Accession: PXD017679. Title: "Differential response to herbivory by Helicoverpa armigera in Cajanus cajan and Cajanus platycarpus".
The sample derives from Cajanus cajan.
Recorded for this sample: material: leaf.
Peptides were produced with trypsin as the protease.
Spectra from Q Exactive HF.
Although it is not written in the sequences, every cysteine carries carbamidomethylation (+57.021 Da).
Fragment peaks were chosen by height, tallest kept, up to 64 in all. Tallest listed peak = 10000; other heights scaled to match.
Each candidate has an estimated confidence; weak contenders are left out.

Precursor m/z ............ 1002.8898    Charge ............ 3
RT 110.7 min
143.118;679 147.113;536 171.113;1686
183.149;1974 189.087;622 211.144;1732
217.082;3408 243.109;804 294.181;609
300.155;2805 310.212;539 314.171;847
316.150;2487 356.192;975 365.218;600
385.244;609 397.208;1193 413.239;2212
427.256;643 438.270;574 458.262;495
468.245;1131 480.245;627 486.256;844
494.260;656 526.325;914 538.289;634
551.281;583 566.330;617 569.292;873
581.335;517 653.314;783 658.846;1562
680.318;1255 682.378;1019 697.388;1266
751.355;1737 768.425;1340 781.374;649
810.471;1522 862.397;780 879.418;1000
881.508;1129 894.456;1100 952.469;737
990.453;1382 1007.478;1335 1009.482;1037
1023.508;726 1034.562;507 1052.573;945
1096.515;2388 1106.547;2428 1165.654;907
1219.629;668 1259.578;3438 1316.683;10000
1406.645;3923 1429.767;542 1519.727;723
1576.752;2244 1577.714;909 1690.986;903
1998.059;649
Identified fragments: 143.12 (a2), 147.11 (y1), 171.11 (b2), 183.15 (LP-CO internal), 211.14 (LP internal), 243.11 (GNA internal), 294.18 (y2), 300.16 (GIE internal), 310.21 (PIV internal), 314.17 (b3), 356.19 (VQQ internal), 365.22 (y3), 385.24 (a4), 397.21 (PGIE internal), 413.24 (b4), 427.26 (AE(me)VI internal), 438.27 (PIVQ internal), 494.26 (y4), 526.33 (b5), 566.33 (PIVQQ internal), 569.29 (PGIETA internal), 658.85 (y12²⁺), 680.32 (y6), 697.39 (b7), 751.36 (y7), 768.43 (b8), 862.40 (y8-NH3), 879.42 (y8), 881.51 (b9), 990.45 (y9-NH3), 1007.48 (y9), 1106.55 (y10), 1219.63 (y11), 1316.68 (y12), 1429.77 (y13), 1690.99 (b17), 1998.06 (y19)
Peptide call: VAE(me)VIGNALKPGIETALPIVQQAGEEAFK, probability 85%
Monoisotopic mass: 3005.6437 Da
Cleavages seen: 20 of 28
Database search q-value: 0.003
Protein match: Rhodanese domain-containing protein (KK1_003001, A0A151SPJ4)
Position in protein: 90-118
Observed mass: 3005.648 Da